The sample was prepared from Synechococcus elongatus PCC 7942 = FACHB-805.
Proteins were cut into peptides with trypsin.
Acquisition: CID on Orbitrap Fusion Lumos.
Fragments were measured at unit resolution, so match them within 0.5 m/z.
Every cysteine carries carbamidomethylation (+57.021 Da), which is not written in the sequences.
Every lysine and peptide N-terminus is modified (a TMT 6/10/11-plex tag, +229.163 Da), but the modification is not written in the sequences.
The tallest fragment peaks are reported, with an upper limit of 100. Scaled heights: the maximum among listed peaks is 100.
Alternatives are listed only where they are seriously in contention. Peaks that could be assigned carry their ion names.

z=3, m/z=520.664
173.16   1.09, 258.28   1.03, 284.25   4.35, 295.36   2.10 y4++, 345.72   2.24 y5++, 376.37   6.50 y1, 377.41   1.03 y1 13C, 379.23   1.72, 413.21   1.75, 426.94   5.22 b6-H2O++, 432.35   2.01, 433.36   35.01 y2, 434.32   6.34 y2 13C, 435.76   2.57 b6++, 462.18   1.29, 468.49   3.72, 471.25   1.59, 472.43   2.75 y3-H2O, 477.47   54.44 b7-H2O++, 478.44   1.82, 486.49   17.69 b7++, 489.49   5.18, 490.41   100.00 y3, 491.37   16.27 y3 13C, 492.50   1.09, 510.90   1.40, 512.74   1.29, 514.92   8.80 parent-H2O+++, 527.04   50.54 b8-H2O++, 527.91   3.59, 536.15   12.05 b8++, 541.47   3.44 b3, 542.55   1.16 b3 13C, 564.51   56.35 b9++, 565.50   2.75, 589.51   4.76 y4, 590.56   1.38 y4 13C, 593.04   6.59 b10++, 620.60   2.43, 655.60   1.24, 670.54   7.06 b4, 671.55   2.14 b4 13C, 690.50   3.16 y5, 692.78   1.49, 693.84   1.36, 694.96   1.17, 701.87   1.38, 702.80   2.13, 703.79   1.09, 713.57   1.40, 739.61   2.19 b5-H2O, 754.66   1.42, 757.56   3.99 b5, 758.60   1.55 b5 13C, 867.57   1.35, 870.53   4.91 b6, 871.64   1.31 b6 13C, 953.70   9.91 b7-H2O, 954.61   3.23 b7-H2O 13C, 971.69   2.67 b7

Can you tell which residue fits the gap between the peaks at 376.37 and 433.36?
The step is 56.99; glycine (G) has residue mass 57.02 and matches it.

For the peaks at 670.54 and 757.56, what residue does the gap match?
A difference of 87.02 is observed; it matches serine (S), residue mass 87.03.

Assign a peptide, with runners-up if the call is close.
VLVESITVGGK (very high, 99%)